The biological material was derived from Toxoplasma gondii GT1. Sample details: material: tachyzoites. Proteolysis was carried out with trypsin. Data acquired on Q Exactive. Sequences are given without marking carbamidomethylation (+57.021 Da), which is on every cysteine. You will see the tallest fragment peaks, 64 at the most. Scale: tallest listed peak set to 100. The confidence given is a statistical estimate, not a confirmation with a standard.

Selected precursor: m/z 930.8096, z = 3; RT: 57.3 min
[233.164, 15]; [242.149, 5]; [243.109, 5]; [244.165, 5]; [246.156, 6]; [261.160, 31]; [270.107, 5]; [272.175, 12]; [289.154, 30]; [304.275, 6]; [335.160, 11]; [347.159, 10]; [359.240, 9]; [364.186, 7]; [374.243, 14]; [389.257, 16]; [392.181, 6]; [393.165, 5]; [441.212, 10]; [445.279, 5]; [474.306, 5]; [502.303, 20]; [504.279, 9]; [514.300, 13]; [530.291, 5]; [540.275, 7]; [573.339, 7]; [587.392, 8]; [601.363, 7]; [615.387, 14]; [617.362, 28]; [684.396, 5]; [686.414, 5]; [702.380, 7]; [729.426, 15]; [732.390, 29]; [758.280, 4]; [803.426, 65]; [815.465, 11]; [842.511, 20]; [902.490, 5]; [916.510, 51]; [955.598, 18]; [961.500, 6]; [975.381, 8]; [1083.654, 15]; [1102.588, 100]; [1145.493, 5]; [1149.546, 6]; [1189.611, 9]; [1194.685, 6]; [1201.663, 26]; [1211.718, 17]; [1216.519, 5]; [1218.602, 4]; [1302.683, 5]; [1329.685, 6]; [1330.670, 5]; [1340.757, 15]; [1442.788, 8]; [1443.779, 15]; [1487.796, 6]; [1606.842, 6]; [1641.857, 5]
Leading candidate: FLIAGIAESCSPTNQVWIADLDTIR (confidence 99%)
Mods: only the fixed ones; Chemical formula: C124H196N32O39S; Calculated mass: 2789.4058 Da; Error: +0.4 ppm; Matched intensity: 55%; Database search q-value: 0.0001; Protein match: Prolyl endopeptidase (TGGT1_286120, S7W343); Position in protein: 349-373; Organism: Toxoplasma gondii
Marked peaks:
  233.164 a2
  242.149 internal IAG
  243.109 internal NQ
  261.160 b2
  374.243 b3
  441.212 internal PTNQ
  445.279 b4
  474.306 a5
  502.303 b5
  504.279 y4
  540.275 internal PTNQV
  587.392 a6
  615.387 b6
  617.362 y5
  732.390 y6
  803.426 y7
  815.465 b8
  902.490 b9
  916.510 y8
  1102.588 y9
  1201.663 y10
  1641.857 y14